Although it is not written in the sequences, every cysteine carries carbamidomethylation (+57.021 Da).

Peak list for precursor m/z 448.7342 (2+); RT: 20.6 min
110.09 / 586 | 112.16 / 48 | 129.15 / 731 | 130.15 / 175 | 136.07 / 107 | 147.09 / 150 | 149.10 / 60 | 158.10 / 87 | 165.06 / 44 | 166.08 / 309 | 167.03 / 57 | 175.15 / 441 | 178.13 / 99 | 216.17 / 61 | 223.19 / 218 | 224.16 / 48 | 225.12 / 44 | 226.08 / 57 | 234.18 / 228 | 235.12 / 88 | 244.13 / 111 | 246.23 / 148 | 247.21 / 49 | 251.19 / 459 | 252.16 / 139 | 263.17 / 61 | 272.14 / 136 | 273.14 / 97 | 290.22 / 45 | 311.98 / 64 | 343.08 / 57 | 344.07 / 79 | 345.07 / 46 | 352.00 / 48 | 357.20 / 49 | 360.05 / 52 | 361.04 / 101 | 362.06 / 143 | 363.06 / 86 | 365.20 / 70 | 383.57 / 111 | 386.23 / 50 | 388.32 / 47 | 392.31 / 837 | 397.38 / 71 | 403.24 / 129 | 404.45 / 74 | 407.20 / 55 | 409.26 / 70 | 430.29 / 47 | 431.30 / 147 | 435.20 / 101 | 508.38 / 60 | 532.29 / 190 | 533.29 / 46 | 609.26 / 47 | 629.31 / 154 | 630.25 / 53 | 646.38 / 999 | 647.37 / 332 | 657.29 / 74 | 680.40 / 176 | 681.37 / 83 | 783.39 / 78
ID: LHNEIDR (high, 99%)
Mods: none
Formula: C37H61N13O13
Calculated mass: 895.4512 Da
Error: +3.0 ppm
Neutral mass: 895.454 Da
Ions assigned: 110.09 imm H, 158.10 y1-NH3, 175.15 y1, 223.19 a2, 234.18 b2-NH3, 251.19 b2, 272.14 y2-H2O, 290.22 y2, 365.20 b3, 386.23 y3-NH3, 392.31 y6²⁺, 403.24 y3, 532.29 y4, 533.29 y4 13C, 629.31 y5-NH3, 630.25 y5-NH3 13C, 646.38 y5, 647.37 y5 13C, 783.39 y6

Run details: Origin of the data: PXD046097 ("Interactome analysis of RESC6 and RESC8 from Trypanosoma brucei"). Material from Trypanosoma brucei was analysed. The proteins were cleaved with trypsin. Which instrument and fragmentation? Orbitrap Fusion Lumos and HCD. Expect fragment mass errors of up to 0.5 m/z.